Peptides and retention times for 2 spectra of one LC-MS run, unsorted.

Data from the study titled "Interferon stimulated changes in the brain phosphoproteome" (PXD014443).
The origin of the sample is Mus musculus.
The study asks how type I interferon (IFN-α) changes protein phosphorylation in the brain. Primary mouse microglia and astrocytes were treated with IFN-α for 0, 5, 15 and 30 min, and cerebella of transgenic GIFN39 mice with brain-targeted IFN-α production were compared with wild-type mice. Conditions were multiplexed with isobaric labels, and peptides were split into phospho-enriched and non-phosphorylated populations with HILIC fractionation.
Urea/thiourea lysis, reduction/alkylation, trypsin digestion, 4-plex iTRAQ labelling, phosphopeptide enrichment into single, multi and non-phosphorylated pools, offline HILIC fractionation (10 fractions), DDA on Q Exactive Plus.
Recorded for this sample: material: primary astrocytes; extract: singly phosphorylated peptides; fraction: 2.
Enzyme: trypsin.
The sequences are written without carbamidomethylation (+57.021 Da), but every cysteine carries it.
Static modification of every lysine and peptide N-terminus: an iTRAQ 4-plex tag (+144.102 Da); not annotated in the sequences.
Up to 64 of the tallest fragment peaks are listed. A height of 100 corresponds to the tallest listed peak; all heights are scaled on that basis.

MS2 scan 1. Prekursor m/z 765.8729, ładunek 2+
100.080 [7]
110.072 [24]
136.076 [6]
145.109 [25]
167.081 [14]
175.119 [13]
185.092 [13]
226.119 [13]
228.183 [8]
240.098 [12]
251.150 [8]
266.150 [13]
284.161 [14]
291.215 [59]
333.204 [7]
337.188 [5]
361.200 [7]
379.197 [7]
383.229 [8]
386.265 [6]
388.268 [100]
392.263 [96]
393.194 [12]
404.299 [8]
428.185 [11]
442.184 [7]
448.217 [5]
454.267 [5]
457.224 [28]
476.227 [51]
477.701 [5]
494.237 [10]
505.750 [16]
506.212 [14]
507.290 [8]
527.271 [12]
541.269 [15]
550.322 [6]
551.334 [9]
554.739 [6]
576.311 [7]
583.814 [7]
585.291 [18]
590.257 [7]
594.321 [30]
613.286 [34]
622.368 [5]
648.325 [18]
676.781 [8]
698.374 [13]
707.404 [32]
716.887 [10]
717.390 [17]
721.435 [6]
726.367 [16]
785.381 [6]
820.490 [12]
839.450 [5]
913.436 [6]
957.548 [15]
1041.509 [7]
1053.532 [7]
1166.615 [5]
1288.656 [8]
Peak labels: 291.215 is y1 +K; 392.263 is y2 +T; 507.290 is y3 +D; 594.321 is y4 +S; 707.404 is y5 +I; 820.490 is y6 +L; 957.548 is y7 +H; 576.311 is y4-H2O; 361.200 is b2-H3PO4; 476.227 is b3-H3PO4; 613.286 is b4-H3PO4; 726.367 is b5-H3PO4; 839.450 is b6-H3PO4; 1041.509 is b8-H3PO4; 716.887 is precursor-H3PO4^2; 251.150 is int HL; 110.072 is imm. H; 145.109 is intact tag; 717.390 is precursor-H3PO4^2 isotope
Candidates:
  S(ph)FDHLISDTK [0.99]
Retention time: 103.7 min

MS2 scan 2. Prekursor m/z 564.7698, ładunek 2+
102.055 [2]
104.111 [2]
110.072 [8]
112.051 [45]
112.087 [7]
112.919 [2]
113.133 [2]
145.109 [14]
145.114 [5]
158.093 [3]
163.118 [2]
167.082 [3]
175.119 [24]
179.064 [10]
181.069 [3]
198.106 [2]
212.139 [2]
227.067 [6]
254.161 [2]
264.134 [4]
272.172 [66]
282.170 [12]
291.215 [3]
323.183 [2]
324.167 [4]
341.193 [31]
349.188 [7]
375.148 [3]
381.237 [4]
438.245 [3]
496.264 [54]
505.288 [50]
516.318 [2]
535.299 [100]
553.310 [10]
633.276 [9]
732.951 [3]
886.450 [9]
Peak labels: 175.119 is y1 +R; 272.172 is y2 +P; 633.276 is y5 +PPS(ph); 282.170 is b1 +H; 381.237 is b2 +V; 496.264 is b3 +D; 158.093 is y1-NH3; 254.161 is y2-H2O; 341.193 is y3-H3PO4; 438.245 is y4-H3PO4; 535.299 is y5-H3PO4; 110.072 is imm. H; 112.087 is imm. R-NH3; 145.109 is intact tag
Candidates:
  HVDPPS(ph)PR [0.99]
Retention time: 45.8 min